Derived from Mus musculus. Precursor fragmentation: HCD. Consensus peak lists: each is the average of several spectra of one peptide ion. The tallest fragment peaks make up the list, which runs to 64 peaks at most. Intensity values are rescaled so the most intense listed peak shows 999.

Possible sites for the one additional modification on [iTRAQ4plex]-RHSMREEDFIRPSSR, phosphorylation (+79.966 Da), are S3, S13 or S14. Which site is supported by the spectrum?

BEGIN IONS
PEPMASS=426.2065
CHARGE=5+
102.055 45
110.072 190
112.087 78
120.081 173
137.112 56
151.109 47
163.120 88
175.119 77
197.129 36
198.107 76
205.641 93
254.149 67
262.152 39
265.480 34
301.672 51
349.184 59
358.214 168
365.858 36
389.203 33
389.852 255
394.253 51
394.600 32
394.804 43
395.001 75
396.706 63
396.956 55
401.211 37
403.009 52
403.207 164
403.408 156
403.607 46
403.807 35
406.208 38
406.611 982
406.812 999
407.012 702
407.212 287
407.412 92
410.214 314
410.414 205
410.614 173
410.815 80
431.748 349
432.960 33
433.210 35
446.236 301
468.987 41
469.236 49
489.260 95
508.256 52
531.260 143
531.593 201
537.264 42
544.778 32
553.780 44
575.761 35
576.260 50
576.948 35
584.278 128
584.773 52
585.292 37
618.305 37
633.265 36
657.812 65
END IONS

site: S3 | peptide: [iTRAQ4plex]-RHS[Phospho]MREEDFIRPSSR. On the basis of y6++ at 358.214, y7++ at 431.748 and y4+ at 446.236, the site that fits is S3, not S13. The fragment evidence, y6++ at 358.214, y7++ at 431.748 and y4+ at 446.236, agrees with S3 but not with S14.

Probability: 0.99
Peak assignments: [(406.812, "precursor-H3PO4^5 13C"), (406.611, "precursor-H3PO4^5"), (407.012, "precursor-H3PO4^5 13C2"), (431.748, "y7++"), (446.236, "y4+"), (407.212, "precursor-H3PO4^5 13C3"), (110.072, "immonium H"), (120.081, "immonium F"), (358.214, "y6++"), (584.278, "b8-H3PO4++"), (489.260, "y8++"), (112.087, "immonium R-NH3"), (175.119, "y1+"), (254.149, "b3-H3PO4++"), (657.812, "b9-H3PO4++"), (349.184, "y3+"), (584.773, "b8-H3PO4++ 13C"), (508.256, "y12+++"), (301.672, "y5++"), (151.109, "b1++"), (102.055, "immonium E"), (553.780, "y9++"), (262.152, "y2+"), (618.305, "y10++"), (633.265, "b8++"), (544.778, "y9-H2O++")]